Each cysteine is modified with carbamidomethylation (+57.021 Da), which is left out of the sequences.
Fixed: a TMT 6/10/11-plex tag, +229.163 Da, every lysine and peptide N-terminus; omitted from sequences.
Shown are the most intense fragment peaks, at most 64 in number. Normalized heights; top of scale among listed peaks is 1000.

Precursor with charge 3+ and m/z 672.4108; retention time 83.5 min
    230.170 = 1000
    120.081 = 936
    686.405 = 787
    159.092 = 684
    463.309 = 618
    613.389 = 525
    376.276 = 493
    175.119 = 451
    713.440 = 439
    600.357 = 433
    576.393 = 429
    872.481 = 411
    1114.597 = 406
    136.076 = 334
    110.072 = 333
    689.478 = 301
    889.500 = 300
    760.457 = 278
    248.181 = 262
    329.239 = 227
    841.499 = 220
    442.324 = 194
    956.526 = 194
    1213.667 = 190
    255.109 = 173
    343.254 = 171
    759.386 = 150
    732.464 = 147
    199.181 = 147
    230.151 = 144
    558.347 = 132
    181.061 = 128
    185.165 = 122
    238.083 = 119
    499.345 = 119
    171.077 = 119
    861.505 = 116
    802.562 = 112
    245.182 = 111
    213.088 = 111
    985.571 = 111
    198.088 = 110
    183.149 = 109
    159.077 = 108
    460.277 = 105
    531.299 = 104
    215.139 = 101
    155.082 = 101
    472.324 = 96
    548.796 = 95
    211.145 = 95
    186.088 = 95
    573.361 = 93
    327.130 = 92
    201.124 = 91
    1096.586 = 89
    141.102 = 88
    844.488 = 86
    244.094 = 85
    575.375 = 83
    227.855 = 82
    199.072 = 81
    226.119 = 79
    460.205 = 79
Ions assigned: y1 = 376.28; y2 = 463.31; y3 = 576.39; y4 = 689.48; y5 = 802.56; b1 = 343.25; b3 = 600.36; b4 = 713.44; b5 = 841.50; b6 = 956.53; b8 = 1114.60; b9 = 1213.67; b8-H2O = 1096.59; intact tag = 230.17
Best hit: IQEIQDTGVILLSK (high, 99%)
Modifications: only the fixed ones
Chemical formula: C85[13C]8H161N19[15N]2O27
Theoretical neutral mass: 2014.2080 Da
Precursor mass error: +1.3 ppm
Explained intensity: 34%
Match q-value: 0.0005
Species: Drosophila melanogaster
Stretches of unproven order: Q2-E3, T7-G8

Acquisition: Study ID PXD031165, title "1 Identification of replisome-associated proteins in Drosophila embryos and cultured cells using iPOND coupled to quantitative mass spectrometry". The biological material was derived from Drosophila melanogaster. Experimental condition: extract: iPOND streptavidin pull-down of EdU-labelled nascent chromatin; multiplexed conditions: EdU pulse and thymidine chase replicates. Peptides were generated by digestion with trypsin. How were the ions fragmented? By HCD.